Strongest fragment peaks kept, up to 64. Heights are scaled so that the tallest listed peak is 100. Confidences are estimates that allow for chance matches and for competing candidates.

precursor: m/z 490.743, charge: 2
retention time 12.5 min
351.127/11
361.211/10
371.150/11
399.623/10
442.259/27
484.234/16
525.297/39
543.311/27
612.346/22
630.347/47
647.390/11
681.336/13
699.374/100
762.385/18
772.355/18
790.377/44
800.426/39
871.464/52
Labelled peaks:
351.127: y3 +C(cam)TA
442.259: b4
543.311: b5 +T
630.347: b6 +S
790.377: b7 +C(cam)
525.297: b5-H2O
612.346: b6-H2O
772.355: b7-H2O
Best match: KIAETSC(cam)TA
Confidence: 50%
Close rivals: KLAETSC(cam)TA 50%
These differ only by I and L, which have the same mass.

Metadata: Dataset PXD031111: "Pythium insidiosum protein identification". Sampled organism(s): Pythium sp. PV So7. The sample: strain: Pi-S; material: cell-free culture filtrate; medium: Sabouraud dextrose broth; time: 7 days; treatment: 37 °C (body temperature). The proteins had been digested by trypsin. Spectra from Bruker Daltonics micrOTOF series.